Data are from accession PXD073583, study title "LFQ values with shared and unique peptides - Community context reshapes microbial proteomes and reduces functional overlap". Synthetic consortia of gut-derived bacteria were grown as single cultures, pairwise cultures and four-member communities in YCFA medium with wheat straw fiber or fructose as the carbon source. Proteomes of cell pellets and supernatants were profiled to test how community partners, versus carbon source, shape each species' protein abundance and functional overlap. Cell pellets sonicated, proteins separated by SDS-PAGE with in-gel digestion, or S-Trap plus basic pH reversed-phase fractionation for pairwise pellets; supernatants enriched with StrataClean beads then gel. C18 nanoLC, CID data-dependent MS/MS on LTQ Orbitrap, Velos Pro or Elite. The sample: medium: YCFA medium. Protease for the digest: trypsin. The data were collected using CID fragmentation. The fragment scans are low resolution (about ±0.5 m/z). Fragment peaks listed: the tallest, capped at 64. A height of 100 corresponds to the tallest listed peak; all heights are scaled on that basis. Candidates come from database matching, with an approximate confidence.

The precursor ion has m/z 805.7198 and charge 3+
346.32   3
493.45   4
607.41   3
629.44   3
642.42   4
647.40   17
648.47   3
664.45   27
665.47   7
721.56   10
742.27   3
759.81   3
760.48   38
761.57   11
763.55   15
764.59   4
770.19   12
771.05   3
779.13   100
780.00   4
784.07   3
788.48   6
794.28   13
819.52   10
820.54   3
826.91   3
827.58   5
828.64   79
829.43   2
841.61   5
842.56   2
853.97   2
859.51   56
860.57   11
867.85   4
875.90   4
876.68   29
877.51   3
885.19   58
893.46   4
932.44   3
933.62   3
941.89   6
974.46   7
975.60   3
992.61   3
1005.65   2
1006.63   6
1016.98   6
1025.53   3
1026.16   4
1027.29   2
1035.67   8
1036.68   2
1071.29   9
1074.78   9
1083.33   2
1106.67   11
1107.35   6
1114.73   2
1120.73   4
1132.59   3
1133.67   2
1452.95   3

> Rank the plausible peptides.
YSDPALLVDGTYDNQVGNFAAGK
Confidence: 99%
Other possibilities: none

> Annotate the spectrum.
y15^2 (779.13); y16^2 (828.64); y17^2 (885.19); b8 (859.51); b7 (760.48); b16^2 (876.68); y7 (664.45); b6 (647.40); y8 (763.55); y15-H2O^2 (770.19); b21^2 (1106.67); b7 M+1 (761.57); b8 M+1 (860.57); y14^2 (721.56); y16-H2O^2 (819.52); b20^2 (1071.29); b19^2 (1035.67); y7 M+1 (665.47); b9 (974.46); b8-H2O (841.61); y8 M+1 (764.59); y11 (1120.73); y5 (493.45); y12^2 (642.42); b11 (1132.59); b6-H2O (629.44); y20^2 (1025.53); b9 M+1 (975.60); y6 (607.41); y4 (346.32); y10 (1005.65); y21^2 (1083.33); b11 M+1 (1133.67); b8-H2O M+1 (842.56)

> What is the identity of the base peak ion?
Peak at m/z 779.13, assigned y15^2: the last 15 residues (DGTYDNQVGNFAAGK), charge 2+.

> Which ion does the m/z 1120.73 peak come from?
It is y11 at m/z 1120.73: the last 11 residues (DNQVGNFAAGK), charge 1+.